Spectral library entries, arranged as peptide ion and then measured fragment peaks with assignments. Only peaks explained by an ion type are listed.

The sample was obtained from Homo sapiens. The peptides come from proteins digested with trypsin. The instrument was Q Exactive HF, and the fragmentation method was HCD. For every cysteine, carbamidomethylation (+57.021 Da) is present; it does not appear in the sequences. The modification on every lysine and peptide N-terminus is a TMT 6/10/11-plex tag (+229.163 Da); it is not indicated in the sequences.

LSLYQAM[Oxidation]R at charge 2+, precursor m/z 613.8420
112.09[0.070] "R-NH3 immonium"
136.08[0.359] "Y immonium"
158.09[0.140] "y1-NH3"
175.12[0.350] "y1"
230.17[1.000] "whole tag"
315.26[0.124] "a1"
343.25[0.107] "b1"
430.29[0.121] "b2"
543.37[0.285] "b3"
581.84[0.496] "precursor-CH4SO++"
678.44[0.098] "a4"
706.43[0.218] "b4"
820.43[0.183] "y7-CH4SO"
834.49[0.132] "b5"
905.53[0.067] "b6"
Assignment confidence: 0.99

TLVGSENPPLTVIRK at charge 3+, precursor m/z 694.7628
230.17[1.000] "whole tag"
303.22[0.176] "a1"
331.22[0.351] "b1"
376.28[0.380] "y1"
416.31[0.135] "a2"
444.30[0.459] "b2"
528.36[0.104] "y7++"
543.37[0.295] "b3"
568.37[0.135] "y8-NH3++"
576.89[0.387] "y8++"
600.39[0.192] "b4"
628.43[0.141] "y3-NH3"
633.91[0.115] "y9++"
687.42[0.200] "b5"
770.46[0.090] "y12++"
788.47[0.114] "a6"
816.47[0.263] "b6"
828.55[0.121] "y5-NH3"
930.51[0.413] "b7"
1038.69[0.161] "y7-NH3"
1055.71[0.289] "y7"
1135.74[0.100] "y8-NH3"
1152.77[0.280] "y8"
1539.91[0.096] "y12"
Assignment confidence: 0.99

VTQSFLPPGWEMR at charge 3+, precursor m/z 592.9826
120.08[1.000] "F immonium"
159.09[0.324] "W immonium"
175.12[0.171] "y1"
230.17[0.799] "whole tag"
301.24[0.129] "a1"
306.16[0.181] "y2"
329.24[0.225] "b1"
341.16[0.070] "internal PGW"
388.18[0.114] "y6++"
430.29[0.163] "b2"
470.20[0.090] "internal PGWE"
558.34[0.312] "b3"
617.38[0.130] "a4"
627.37[0.327] "b4-H2O"
645.38[0.566] "b4"
678.30[0.222] "y5"
764.45[0.198] "a5"
774.44[0.072] "b5-H2O"
775.36[0.383] "y6"
792.45[0.199] "b5"
872.41[0.351] "y7"
Assignment confidence: 0.99

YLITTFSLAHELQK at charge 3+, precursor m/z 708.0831
110.07[1.000] "H immonium"
120.08[0.502] "F immonium"
136.08[0.058] "Y immonium"
181.11[0.057] "internal AH-CO"
209.10[0.119] "internal AH"
230.17[0.718] "whole tag"
239.11[0.075] "internal HE-CO"
249.10[0.062] "internal HE-H2O"
267.11[0.143] "internal HE"
338.15[0.073] "internal AHE"
365.24[0.086] "a1"
376.28[0.467] "y1"
393.23[0.241] "b1"
442.26[0.059] "y5++"
478.32[0.054] "a2"
487.31[0.093] "y2-NH3"
504.33[0.282] "y2"
506.32[0.393] "b2"
617.42[0.425] "y3"
619.40[0.369] "b3"
702.44[0.130] "b4-H2O"
720.45[0.254] "b4"
728.45[0.071] "y4-H2O"
746.46[0.327] "y4"
803.49[0.231] "b5-H2O"
821.50[0.241] "b5"
883.52[0.130] "y5"
950.56[0.081] "b6-H2O"
954.56[0.064] "y6"
968.57[0.099] "b6"
1037.59[0.199] "b7-H2O"
1055.60[0.223] "b7"
1150.67[0.094] "b8-H2O"
1239.72[0.097] "b9"
Assignment confidence: 0.99

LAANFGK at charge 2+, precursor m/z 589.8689
120.08[0.057] "F immonium"
230.17[1.000] "whole tag"
315.26[0.115] "a1"
343.25[0.148] "b1"
376.28[0.223] "y1"
414.29[0.159] "b2"
433.30[0.105] "y2"
485.33[0.122] "b3"
580.37[0.076] "y3"
599.37[0.116] "b4"
694.41[0.063] "y4"
765.45[0.072] "y5"
836.48[0.098] "y6"
Assignment confidence: 0.99